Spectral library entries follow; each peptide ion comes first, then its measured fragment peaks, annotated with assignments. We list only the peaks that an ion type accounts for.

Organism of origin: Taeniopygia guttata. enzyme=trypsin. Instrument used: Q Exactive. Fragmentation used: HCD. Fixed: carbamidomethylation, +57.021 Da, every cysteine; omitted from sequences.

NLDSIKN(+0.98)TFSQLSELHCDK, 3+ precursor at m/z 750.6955
173.128	20	int. SI-CO
183.112	175	int. SI-H2O
189.087	24	int. N(+0.98)T-CO
200.139	999	a(2)
201.123	37	int. SI
211.107	78	b(2)-NH3
216.097	122	int. SQ
217.081	41	int. N(+0.98)T
228.134	421	b(2)
262.139	48	y(2)
298.097	55	int. HC
298.138	54	int. LDS-H2O
316.148	23	int. LDS
326.133	41	b(3)-NH3
343.161	81	b(3)
412.183	91	b(4)-H2O
422.170	273	y(3)
430.190	86	b(4)
444.246	23	int. DSIK
492.245	50	int. KN(+0.98)TF
525.263	48	b(5)-H2O
541.216	19	y(4)-H2O
543.272	44	b(5)
559.225	336	y(4)
672.312	177	y(5)
783.343	19	y(6)-H2O
786.390	24	b(7)
801.354	133	y(6)
869.426	24	b(8)-H2O
887.447	70	b(8)
888.386	696	y(7)
1001.474	317	y(8)
1011.966	22	y(17)++
1034.512	83	b(9)
1103.524	24	b(10)-H2O
1112.504	56	y(9)-NH3
1121.550	25	b(10)
1129.537	53	y(9)
1216.562	68	y(10)
1249.606	98	b(11)
1464.674	56	y(12)
1562.656	18	y(13)-NH3
1579.713	73	y(13)
Assignment confidence: 99%